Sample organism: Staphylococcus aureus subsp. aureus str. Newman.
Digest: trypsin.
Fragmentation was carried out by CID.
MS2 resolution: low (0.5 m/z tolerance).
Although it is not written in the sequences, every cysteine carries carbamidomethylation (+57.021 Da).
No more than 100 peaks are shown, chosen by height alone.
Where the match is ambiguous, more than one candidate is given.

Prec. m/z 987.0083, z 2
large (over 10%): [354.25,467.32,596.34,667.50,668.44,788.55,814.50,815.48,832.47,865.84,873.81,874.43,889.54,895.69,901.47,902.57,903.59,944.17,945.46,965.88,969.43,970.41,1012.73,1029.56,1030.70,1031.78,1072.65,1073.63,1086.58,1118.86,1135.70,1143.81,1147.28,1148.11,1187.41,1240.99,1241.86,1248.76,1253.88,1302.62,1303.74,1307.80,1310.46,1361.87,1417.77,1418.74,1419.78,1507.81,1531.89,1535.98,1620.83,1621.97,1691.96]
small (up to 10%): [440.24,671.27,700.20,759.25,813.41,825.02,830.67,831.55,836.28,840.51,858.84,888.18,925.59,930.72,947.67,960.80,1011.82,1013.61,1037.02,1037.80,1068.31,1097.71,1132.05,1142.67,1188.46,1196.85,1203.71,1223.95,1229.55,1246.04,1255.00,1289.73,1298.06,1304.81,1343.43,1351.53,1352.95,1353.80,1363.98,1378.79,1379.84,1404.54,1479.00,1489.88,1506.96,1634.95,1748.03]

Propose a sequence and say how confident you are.
IISELDCLQSFAEIAQK(+8) - very strong

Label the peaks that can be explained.
354.25 y3+, 467.32 y4+, 596.34 y5+, 667.50 y6+, 671.27 b6+, 813.41 b7-H2O+, 814.50 y7+, 830.67 y14++, 901.47 y8+, 902.57 y8+ 13C, 930.72 y16++, 1029.56 y9+, 1072.65 b9+, 1142.67 y10+, 1302.62 y11+, 1417.77 y12+, 1489.88 b13-NH3+, 1506.96 b13+

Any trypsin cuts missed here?
None.